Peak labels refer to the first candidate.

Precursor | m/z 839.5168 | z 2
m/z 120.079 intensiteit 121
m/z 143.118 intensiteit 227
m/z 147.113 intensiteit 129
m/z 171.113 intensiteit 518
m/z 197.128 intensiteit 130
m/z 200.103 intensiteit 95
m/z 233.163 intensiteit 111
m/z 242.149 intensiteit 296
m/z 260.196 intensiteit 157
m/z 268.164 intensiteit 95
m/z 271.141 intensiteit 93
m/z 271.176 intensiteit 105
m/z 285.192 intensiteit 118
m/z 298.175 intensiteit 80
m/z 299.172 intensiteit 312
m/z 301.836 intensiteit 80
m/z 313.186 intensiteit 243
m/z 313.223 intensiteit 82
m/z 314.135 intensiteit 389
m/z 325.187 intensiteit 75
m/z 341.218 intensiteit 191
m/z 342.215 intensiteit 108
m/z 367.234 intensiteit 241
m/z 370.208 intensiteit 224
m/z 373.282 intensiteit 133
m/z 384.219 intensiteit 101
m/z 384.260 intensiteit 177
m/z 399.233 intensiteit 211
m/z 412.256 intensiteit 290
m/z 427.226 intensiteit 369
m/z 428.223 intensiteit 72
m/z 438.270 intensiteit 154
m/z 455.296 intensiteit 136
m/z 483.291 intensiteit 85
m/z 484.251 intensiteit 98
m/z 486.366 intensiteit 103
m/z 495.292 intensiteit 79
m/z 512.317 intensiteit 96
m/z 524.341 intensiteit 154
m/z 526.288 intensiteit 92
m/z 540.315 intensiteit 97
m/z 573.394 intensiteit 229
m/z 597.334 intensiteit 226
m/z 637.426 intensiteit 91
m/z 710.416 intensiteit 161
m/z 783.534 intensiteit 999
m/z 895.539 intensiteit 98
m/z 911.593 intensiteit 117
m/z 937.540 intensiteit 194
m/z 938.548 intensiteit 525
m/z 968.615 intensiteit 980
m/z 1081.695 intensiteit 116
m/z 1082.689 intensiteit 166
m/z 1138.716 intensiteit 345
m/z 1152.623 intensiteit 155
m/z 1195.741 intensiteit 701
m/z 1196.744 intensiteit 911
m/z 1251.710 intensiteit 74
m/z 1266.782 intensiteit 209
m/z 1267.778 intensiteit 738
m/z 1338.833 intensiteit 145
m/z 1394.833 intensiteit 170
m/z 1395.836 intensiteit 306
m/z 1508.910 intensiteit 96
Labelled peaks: 143.118 -> a2 | 147.113 -> y1 | 171.113 -> b2 | 200.103 -> int. GAA | 242.149 -> int. LGA | 260.196 -> y2 | 298.175 -> int. PLS | 299.172 -> int. IGQ | 313.186 -> int. LGAA | 313.223 -> a4 | 341.218 -> b4 | 373.282 -> y3 | 384.260 -> a5 | 412.256 -> b5 | 455.296 -> a6 | 483.291 -> b6 | 486.366 -> y4 | 512.317 -> a7 | 524.341 -> int. PLSLL | 540.315 -> b7 | 573.394 -> y5 | 597.334 -> b8 | 637.426 -> int. PLSLLL | 710.416 -> b9 | 783.534 -> y7 | 911.593 -> y8 | 968.615 -> y9 | 1081.695 -> y10 | 1138.716 -> y11 | 1195.741 -> y12 | 1196.744 -> y12 M+1 | 1266.782 -> y13 | 1394.833 -> y15
Shortlist:
* AVLGAAGGIGQPLSLLLK (prob. 99%)
Chemical formula: C77H136N20O21
Explained intensity: 61%
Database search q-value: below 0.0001
Observed mass: 1677.019 Da
Termini: one end was not made by the enzyme
Order not shown by the fragments: A1-V2, P12-L13

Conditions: The sample was taken from Sordaria macrospora. Sample conditions: strain: R19027 (wild type); genotype: wild type; genome: PRJNA391581; material: mycelium; time: 7 days; medium: BMM liquid medium; method: trypsin digestion, pH 8. Proteins were subjected to digestion with trypsin.